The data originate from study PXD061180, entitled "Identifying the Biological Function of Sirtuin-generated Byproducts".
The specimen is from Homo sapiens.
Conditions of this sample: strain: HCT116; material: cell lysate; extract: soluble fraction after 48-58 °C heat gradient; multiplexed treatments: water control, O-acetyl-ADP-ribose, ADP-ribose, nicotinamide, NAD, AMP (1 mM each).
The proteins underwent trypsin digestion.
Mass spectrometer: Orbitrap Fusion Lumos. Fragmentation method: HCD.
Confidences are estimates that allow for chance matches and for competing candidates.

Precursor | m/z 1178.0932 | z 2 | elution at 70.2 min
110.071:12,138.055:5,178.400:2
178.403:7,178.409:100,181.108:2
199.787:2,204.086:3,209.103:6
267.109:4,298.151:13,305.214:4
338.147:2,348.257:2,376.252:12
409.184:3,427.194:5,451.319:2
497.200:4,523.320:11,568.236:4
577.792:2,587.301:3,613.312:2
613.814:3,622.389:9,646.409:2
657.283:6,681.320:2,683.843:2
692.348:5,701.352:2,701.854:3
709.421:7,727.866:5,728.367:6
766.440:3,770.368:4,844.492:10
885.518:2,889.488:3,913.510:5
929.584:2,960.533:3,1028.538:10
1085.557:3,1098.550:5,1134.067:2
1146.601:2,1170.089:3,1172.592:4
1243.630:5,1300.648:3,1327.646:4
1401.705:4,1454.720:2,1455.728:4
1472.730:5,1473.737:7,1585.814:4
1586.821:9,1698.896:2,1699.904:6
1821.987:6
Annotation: [(298.151, "y3"), (427.194, "y4"), (657.283, "y6"), (770.368, "y7"), (1327.646, "y14"), (376.252, "b1"), (523.320, "b2"), (622.389, "b3"), (709.421, "b4"), (766.440, "b5"), (913.510, "b6"), (1028.538, "b7"), (1085.557, "b8"), (1172.592, "b9"), (1243.630, "b10"), (1300.648, "b11"), (1401.705, "b12"), (1472.730, "b13"), (1585.814, "b14"), (1698.896, "b15"), (409.184, "y4-H2O"), (1454.720, "b13-H2O"), (348.257, "a1"), (885.518, "a6"), (338.147, "internal EHA"), (497.200, "internal TEEH"), (110.071, "immonium H"), (305.214, "tag ion"), (1473.737, "b13 13C")]
Proposed sequence: (+304.21)-AFVSGFDGSAGTAIITEEHAA (almost certain, 99%)
Mods: a TMTpro tag on the N-terminus | Molecular formula: C98[13C]7H160N24[15N]2O35 | Theoretical neutral mass: 2354.1715 Da | Explained intensity: 40% | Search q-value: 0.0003 | Species: Homo sapiens | Observed mass: 2354.172 Da | Order not shown by the fragments: T16-E17, H19-A21